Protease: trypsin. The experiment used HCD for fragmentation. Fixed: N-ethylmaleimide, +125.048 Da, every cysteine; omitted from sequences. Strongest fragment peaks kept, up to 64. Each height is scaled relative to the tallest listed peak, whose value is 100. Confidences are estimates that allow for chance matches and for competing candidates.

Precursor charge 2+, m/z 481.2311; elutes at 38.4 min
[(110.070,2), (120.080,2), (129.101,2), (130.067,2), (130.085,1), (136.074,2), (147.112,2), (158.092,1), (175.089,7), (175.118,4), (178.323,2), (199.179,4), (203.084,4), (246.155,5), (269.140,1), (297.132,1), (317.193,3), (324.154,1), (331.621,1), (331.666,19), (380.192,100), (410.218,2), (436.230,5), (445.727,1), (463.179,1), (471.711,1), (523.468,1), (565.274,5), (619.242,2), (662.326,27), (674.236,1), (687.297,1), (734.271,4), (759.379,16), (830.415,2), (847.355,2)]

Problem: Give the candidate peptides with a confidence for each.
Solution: MAPPEGFGR
Probability correct: 99%

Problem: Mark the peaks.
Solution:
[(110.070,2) none, (120.080,2) imm F, (129.101,2) none, (130.067,2) none, (130.085,1) none, (136.074,2) none, (147.112,2) none, (158.092,1) y1-NH3, (175.089,7) a2, (175.118,4) y1, (178.323,2) none, (199.179,4) none, (203.084,4) b2, (246.155,5) none, (269.140,1) none, (297.132,1) none, (317.193,3) none, (324.154,1) int PPE, (331.621,1) none, (331.666,19) y6++, (380.192,100) y7++, (410.218,2) none, (436.230,5) y4, (445.727,1) none, (463.179,1) none, (471.711,1) none, (523.468,1) none, (565.274,5) y5, (619.242,2) none, (662.326,27) y6, (674.236,1) none, (687.297,1) none, (734.271,4) none, (759.379,16) y7, (830.415,2) y8, (847.355,2) none]

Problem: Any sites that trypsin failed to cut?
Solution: No missed cleavages.

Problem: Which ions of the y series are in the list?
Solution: y1, y4, y5, y6, y7 and y8.

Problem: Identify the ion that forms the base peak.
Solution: The peak at m/z 380.192 is y7++: the last 7 residues (PPEGFGR), charge 2+.

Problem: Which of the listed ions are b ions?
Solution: b2.